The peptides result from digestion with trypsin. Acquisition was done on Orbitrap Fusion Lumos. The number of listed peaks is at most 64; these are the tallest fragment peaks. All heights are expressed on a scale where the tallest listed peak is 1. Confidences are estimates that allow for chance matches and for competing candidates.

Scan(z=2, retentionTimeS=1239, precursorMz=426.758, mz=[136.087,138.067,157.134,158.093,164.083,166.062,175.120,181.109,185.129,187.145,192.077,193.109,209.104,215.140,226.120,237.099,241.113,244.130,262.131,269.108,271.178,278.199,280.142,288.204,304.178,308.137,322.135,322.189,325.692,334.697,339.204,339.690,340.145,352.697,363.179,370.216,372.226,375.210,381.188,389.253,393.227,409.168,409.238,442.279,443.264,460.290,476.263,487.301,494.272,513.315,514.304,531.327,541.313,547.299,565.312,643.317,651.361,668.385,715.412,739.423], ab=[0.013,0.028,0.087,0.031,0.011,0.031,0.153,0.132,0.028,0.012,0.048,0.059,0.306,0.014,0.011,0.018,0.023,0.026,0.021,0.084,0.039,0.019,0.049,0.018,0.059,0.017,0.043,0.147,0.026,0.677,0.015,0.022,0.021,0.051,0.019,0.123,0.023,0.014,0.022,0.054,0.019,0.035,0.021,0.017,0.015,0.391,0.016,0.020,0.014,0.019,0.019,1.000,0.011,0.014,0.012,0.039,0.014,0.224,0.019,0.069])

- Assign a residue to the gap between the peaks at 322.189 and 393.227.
  Observed 71.038, residue mass 71.037, matched to alanine (A).

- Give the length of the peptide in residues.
  Residues: 8.

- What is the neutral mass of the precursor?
  The value is 851.501 Da, the product of (m/z − 1.00728) and 2.

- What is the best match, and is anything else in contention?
  LAHAATIR (99%)

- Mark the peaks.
  157.134 a2+
158.093 y1-NH3+
175.120 y1+
181.109 internal AH-CO
185.129 b2+
187.145 internal TI-CO
209.104 internal AH
215.140 internal TI
226.120 internal AAT-H2O
244.130 internal AAT
271.178 y2-NH3+
280.142 internal AHA
288.204 y2+
304.178 b3-H2O+
322.189 b3+
325.692 y6-H2O++
334.697 y6++
370.216 y7++
372.226 y3-NH3+
381.188 internal HAAT
389.253 y3+
393.227 b4+
442.279 y4-H2O+
443.264 y4-NH3+
460.290 y4+
513.315 y5-H2O+
514.304 y5-NH3+
531.327 y5+
547.299 b6-H2O+
565.312 b6+
651.361 y6-NH3+
668.385 y6+
739.423 y7+

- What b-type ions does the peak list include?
  b2, b3, b4 and b6.

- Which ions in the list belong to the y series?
  y1, y2, y3, y4, y5, y6 and y7.